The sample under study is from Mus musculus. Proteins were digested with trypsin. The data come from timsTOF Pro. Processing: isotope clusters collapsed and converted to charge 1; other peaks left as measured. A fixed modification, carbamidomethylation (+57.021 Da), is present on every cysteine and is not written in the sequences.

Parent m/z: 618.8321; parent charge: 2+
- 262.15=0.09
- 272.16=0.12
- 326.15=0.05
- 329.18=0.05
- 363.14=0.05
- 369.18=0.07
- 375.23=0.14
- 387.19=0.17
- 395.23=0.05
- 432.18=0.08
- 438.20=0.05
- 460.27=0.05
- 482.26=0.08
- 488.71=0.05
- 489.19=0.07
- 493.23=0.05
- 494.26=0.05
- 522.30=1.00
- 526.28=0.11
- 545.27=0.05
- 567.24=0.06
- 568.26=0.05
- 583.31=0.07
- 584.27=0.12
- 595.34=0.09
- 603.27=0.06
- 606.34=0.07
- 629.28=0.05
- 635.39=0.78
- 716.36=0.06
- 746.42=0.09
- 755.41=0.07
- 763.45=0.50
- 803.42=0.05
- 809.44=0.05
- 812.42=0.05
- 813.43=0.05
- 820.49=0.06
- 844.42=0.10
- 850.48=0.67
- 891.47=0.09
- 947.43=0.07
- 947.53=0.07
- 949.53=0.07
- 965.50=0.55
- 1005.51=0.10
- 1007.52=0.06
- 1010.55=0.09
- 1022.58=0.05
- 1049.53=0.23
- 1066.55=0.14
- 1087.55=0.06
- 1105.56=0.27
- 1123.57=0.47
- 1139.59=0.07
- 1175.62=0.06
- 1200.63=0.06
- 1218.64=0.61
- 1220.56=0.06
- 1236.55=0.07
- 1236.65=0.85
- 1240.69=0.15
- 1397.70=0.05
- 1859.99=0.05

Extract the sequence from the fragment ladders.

The precursor ion (m/z 618.8321, charge 2+) has a neutral mass of 1235.650 Da.

y fragments, read from the C-terminus, starting with one water and one proton (19.018):
y2 262.15: +243.13 = possibly D + K, or R + S
y3 375.23: +113.08 = L/I
y4 522.30: +147.07 = F
y5 635.39: +113.09 = L/I
y6 763.45: +128.06 = Q
y7 850.48: +87.03 = S
y8 965.50: +115.02 = D
y9 1066.55: +101.05 = T
y10 1123.57: +57.02 = G
MH+ - last y ion: 113.09 = L/I

In the b series, reading runs from the N-terminus and begins at a proton (1.007):
b? 272.16: +271.15 = a stretch that the mass alone does not identify
b? 387.19: +115.03 = D

So far the sequence reads LGTDSQLFL<243.13>, with masses in place of the unread parts. Leu and Ile weigh the same, so both are written L.

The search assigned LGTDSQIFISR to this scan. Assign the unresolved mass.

243.13: SR, 243.133 by calculation
Its calculated mass is 1235.651 Da, and the precursor gives 1235.650.

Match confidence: high
Matched peaks: 262.15 = y2; 375.23 = y3; 522.30 = y4; 635.39 = y5; 763.45 = y6; 850.48 = y7; 965.50 = y8; 1066.55 = y9; 1123.57 = y10; 272.16 = b3; 387.19 = b4; 746.42 = y6-17; 1049.53 = y9-17; 1105.56 = y10-18; 369.18 = b4-18; 584.27 = b6-18; 844.42 = b8-18; 1236.65 = prec; 329.18 = internal SQI